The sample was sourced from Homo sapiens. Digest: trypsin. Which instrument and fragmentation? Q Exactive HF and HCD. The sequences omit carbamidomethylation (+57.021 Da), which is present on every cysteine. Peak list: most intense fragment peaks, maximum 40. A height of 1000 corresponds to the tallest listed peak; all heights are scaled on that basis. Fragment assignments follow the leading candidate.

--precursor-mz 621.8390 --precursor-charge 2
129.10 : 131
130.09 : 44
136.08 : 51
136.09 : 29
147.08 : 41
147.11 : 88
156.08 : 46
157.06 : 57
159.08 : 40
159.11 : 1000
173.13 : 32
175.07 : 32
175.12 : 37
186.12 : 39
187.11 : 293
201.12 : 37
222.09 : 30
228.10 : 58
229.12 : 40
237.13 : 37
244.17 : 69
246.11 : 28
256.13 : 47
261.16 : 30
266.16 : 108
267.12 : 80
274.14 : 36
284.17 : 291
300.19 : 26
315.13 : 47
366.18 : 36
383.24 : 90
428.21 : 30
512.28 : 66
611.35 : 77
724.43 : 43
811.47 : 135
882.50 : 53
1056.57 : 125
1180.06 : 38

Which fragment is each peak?
| m/z | ion |
|---|---|
| 129.10 | y1-H2O+ |
| 130.09 | y1-NH3+ |
| 147.08 | internal SS-CO |
| 147.11 | y1+ |
| 157.06 | internal SS-H2O |
| 159.08 | internal SA |
| 159.11 | a2+ |
| 173.13 | internal SL-CO |
| 175.07 | internal SS |
| 187.11 | b2+ |
| 201.12 | internal SL |
| 228.10 | internal SSA-H2O |
| 229.12 | internal VE |
| 237.13 | internal VH |
| 246.11 | internal SSA |
| 256.13 | b3-H2O+ |
| 266.16 | y2-H2O+ |
| 274.14 | b3+ |
| 284.17 | y2+ |
| 300.19 | internal SLV |
| 366.18 | internal EVH |
| 383.24 | y3+ |
| 512.28 | y4+ |
| 611.35 | y5+ |
| 724.43 | y6+ |
| 811.47 | y7+ |
| 882.50 | y8+ |
| 1056.57 | y10+ |

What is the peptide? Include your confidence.
- SVSSASLVEVHK, probability 99%

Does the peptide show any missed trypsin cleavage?
There are none.